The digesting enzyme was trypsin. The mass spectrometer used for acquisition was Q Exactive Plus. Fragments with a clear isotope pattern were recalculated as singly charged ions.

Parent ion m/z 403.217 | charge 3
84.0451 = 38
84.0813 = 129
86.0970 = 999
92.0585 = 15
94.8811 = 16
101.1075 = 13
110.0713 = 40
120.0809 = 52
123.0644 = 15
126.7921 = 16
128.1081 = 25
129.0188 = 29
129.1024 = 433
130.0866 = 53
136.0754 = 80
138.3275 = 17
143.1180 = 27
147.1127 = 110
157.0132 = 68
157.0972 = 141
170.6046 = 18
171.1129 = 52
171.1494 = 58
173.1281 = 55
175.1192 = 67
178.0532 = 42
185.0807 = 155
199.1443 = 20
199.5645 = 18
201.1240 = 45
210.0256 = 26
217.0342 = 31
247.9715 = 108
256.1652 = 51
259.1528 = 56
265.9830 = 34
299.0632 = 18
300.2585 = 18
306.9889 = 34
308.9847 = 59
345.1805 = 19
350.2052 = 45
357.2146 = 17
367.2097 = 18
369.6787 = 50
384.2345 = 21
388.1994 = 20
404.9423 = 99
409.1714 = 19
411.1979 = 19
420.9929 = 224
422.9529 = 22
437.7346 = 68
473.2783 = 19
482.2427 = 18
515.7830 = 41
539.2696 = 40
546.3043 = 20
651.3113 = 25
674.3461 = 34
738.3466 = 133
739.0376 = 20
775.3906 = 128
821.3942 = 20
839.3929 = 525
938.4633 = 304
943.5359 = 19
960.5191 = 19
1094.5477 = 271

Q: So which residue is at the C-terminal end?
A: K (lysine).

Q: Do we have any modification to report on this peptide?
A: Modified: yes (oxidation on M9).

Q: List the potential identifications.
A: IGVVTSNKM(ox)DK (confident, 99%)

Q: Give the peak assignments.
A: imm(K-NH3) 84.0813; imm(L/I) 86.0970; imm(K) 101.1075; y1-H2O 129.1024; y1-NH3 130.0866; a2 143.1180; y1 147.1127; int(GV) 157.0972; b2 171.1129; int(VV-CO) 171.1494; int(VT-CO) 173.1281; int(VV) 199.1443; int(VT) 201.1240; int(GVV) 256.1652; int(GVVT) 357.2146; y6²⁺ 369.6787; y3 409.1714; y7-H2O²⁺ 411.1979; y10-NH3²⁺ 539.2696; y5 651.3113; y6-CH4SO 674.3461; y6 738.3466; y7-CH4SO 775.3906; y7-H2O 821.3942; y7 839.3929; y8 938.4633; y10 1094.5477

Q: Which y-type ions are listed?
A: y1, y3, y5, y6, y7, y8 and y10.